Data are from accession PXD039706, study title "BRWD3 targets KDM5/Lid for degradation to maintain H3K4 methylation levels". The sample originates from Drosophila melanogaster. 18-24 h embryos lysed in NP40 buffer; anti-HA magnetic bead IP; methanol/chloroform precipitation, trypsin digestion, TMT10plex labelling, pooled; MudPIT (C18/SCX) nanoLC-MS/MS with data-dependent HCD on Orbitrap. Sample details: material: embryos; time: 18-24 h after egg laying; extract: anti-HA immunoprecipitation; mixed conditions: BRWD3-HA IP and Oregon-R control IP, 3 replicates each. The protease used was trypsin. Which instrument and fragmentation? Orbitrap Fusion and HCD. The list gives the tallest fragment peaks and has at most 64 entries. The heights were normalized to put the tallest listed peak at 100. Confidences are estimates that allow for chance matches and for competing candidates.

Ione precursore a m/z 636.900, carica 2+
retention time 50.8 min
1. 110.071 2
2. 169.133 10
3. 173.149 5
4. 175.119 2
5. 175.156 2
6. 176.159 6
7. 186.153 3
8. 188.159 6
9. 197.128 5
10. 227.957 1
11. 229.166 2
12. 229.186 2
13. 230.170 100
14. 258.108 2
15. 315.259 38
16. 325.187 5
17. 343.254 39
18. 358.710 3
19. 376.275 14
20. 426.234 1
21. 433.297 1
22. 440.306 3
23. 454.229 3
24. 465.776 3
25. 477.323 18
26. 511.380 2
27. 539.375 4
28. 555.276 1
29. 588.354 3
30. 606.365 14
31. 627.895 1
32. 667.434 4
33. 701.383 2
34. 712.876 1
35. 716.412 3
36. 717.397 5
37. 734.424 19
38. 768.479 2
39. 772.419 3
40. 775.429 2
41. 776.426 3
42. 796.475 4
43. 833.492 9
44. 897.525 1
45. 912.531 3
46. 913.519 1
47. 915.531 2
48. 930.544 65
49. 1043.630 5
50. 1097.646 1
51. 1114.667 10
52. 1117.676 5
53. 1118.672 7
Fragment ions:
376.275	y1 +K(tmt)
477.323	y2 +T
606.365	y3 +E
734.424	y4 +Q
833.492	y5 +V
930.544	y6 +P
465.776	y6^2
343.254	b1 +(tmt)-L
440.306	b2 +P
539.375	b3 +V
667.434	b4 +Q
796.475	b5 +E
897.525	b6 +T
588.354	y3-H2O
716.412	y4-H2O
717.397	y4-NH3
358.710	y4-H2O^2
912.531	y6-H2O
913.519	y6-NH3
315.259	a1
511.380	a3
768.479	a5
627.895	p-H2O^2
169.133	int(PV-CO)
197.128	int(PV)
258.108	int(QE)
325.187	int(PVQ)
454.229	int(PVQE)
555.276	int(PVQET)
230.170	whole tag
Assignment: (tmt)-LPVQETK(tmt) (99%)
Monoisotopic mass: 1271.7855 Da
Bonds covered: 6 of 6
Residues the ladder does not order: none